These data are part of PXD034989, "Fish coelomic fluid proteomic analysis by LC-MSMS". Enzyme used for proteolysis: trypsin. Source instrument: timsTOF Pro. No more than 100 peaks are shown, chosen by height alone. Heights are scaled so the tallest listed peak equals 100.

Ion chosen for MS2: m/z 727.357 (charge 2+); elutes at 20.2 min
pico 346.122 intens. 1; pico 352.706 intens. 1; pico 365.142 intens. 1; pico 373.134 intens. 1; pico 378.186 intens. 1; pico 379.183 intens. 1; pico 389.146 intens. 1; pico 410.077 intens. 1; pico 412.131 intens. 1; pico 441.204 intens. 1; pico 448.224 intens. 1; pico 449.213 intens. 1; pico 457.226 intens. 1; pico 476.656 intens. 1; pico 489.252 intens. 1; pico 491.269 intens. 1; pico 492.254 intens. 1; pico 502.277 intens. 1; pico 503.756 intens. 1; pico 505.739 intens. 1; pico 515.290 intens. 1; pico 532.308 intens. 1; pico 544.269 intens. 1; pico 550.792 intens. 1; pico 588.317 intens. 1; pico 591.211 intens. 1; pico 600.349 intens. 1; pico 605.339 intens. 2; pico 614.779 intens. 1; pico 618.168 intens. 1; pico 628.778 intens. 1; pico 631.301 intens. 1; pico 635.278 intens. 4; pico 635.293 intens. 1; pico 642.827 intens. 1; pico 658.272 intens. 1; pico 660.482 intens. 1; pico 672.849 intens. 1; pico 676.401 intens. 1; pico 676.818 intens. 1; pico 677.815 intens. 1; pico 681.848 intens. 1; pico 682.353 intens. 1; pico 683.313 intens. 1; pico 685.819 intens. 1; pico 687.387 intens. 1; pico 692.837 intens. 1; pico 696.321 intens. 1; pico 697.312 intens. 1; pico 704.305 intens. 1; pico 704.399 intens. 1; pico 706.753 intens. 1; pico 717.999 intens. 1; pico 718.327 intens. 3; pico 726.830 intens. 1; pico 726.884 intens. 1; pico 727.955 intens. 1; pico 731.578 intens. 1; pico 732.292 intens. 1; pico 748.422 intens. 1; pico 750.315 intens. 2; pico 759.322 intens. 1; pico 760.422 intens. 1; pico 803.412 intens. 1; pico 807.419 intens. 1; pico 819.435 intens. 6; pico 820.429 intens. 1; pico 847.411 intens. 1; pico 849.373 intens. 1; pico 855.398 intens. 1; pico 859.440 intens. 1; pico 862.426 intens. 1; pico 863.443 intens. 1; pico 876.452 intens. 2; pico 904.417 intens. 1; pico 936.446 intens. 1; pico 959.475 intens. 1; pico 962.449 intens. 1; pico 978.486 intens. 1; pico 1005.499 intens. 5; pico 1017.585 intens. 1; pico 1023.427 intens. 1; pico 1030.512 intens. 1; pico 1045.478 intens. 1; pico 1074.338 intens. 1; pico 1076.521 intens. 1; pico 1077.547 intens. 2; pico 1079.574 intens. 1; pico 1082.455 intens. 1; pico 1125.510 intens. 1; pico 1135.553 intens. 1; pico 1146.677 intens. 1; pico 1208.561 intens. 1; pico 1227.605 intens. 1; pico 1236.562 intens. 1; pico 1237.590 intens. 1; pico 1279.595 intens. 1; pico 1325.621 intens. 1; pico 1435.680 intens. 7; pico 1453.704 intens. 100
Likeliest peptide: RATYIVDGEAC(+57.02)AK [confident]
Modifications: carbamidomethylation on C11
Elemental formula: C61H100N18O21S
Calculated monoisotopic mass: 1452.7031 Da
Matched intensity: 73%
Bonds covered: 9 of 12
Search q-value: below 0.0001
Order not shown by the fragments: R1-T3, A12-K13
Annotation: 352.706 b6 2+; 378.186 y3; 449.213 y4; 492.254 b4; 588.317 b5-NH3; 605.339 b5; 635.278 y6; 687.387 b6-NH3; 704.399 b6; 732.292 y7-H2O; 750.315 y7; 819.435 b7; 849.373 y8; 859.440 b8-NH3; 876.452 b8; 962.449 y9; 1005.499 b9; 1076.521 b10; 1125.510 y10; 1208.561 y11-H2O; 1236.562 b11; 1279.595 y12-H2O; 1453.704 precursor